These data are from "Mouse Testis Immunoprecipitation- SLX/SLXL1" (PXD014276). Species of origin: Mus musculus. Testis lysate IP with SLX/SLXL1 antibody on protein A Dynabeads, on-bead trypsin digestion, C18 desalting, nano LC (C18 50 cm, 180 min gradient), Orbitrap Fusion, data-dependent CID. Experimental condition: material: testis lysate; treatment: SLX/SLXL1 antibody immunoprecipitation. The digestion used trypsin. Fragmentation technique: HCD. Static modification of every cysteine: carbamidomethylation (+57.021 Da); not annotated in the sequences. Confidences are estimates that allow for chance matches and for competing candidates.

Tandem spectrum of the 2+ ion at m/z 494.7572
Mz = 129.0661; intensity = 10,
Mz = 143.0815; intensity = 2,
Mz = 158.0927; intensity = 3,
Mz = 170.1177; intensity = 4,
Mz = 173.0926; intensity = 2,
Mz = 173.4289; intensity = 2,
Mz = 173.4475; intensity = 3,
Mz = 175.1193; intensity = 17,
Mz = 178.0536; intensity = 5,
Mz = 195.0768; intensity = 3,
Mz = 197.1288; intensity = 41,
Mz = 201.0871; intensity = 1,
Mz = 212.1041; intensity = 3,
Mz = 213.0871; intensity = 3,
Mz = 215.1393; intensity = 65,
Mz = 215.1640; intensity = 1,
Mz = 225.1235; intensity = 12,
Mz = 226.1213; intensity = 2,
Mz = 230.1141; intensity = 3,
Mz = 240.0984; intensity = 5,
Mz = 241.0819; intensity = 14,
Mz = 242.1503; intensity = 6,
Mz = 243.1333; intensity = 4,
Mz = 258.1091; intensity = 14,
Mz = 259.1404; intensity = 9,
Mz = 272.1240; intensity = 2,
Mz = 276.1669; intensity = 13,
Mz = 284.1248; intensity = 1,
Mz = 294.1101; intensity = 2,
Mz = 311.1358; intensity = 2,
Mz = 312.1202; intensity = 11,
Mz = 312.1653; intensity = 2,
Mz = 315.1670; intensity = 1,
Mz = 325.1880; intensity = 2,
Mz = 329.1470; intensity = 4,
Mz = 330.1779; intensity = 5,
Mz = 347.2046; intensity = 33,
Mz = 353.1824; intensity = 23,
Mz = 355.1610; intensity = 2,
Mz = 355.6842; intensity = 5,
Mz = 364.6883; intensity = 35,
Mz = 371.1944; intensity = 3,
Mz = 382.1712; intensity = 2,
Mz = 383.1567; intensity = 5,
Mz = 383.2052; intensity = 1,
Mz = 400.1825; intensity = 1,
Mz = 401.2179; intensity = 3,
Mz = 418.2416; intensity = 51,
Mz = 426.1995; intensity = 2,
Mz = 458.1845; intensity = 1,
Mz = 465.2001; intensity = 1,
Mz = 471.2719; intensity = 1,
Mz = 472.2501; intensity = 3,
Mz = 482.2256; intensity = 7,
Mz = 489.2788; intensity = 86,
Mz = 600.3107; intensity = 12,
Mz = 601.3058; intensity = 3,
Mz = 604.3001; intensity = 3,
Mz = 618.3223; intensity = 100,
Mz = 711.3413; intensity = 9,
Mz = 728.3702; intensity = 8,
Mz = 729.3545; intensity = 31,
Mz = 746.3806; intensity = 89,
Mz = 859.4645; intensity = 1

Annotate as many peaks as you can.
* 175.12 = y1 +R
* 276.17 = y2 +T
* 347.20 = y3 +A
* 418.24 = y4 +A
* 489.28 = y5 +A
* 618.32 = y6 +E
* 746.38 = y7 +Q
* 859.46 = y8 +I
* 243.13 = b2 +EI
* 371.19 = b3 +Q
* 158.09 = y1-NH3
* 259.14 = y2-NH3
* 330.18 = y3-NH3
* 401.22 = y4-NH3
* 471.27 = y5-H2O
* 472.25 = y5-NH3
* 600.31 = y6-H2O
* 728.37 = y7-H2O
* 729.35 = y7-NH3
* 364.69 = y7-H2O^2+
* 225.12 = b2-H2O
* 353.18 = b3-H2O
* 482.23 = b4-H2O
* 215.14 = a2
* 143.08 = int. AA
* 173.09 = int. AT
* 201.09 = int. EA
* 230.11 = int. QE-CO
* 240.10 = int. QE-H2O
* 242.15 = int. IQ
* 258.11 = int. QE
* 272.12 = int. EAA
* 311.14 = int. QEA-H2O
* 315.17 = int. AAAT
* 329.15 = int. QEA
* 400.18 = int. QEAA

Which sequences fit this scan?
EIQEAAATR (99%)

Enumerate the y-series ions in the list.
y1, y2, y3, y4, y5, y6, y7 and y8.

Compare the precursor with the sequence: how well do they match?
The calculated m/z is 494.7565, so the error is +1.3 ppm.